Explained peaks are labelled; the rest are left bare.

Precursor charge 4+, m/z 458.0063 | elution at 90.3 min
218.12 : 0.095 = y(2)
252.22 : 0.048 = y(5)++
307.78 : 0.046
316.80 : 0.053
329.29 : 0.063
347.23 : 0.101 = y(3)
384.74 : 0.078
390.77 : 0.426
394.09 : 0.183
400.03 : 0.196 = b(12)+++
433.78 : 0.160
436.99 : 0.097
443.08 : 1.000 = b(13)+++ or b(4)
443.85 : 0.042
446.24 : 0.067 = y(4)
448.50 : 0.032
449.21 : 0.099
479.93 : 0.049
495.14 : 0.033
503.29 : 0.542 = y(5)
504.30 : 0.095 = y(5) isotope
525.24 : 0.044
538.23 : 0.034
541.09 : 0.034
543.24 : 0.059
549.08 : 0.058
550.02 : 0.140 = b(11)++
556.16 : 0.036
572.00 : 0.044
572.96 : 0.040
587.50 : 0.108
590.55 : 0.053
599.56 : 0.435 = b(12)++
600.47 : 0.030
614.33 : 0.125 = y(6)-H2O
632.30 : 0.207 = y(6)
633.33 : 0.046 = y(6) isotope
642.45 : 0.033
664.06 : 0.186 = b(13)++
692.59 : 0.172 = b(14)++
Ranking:
* LAEEIKKGAASVEGVEAK	confident, 99%
Formula: C79H137N21O28; Precursor mass error: +1.0 ppm; Explained intensity: 64%; Cleavages seen: 6 of 17; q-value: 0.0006; Protein: NAD(P)H dehydrogenase (quinone) (KIW84_072770, A0A9D4VPG2); Position in protein: 20-37

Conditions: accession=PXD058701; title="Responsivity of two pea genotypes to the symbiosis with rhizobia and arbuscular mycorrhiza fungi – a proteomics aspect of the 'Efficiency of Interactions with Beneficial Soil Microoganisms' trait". The origin of the sample is Lathyrus oleraceus. Sample conditions: strain: k-3358 (low responsive); material: root; treatment: Rhizobium leguminosarum bv. viciae RCAM 1026 + arbuscular mycorrhizal fungi; time: 4 weeks growth; medium: non-sterile soil. Digestion of the proteins employed trypsin. The fragmentation method was CID, and the measurements were made on LTQ Orbitrap. MS2 resolution: low (0.5 m/z tolerance).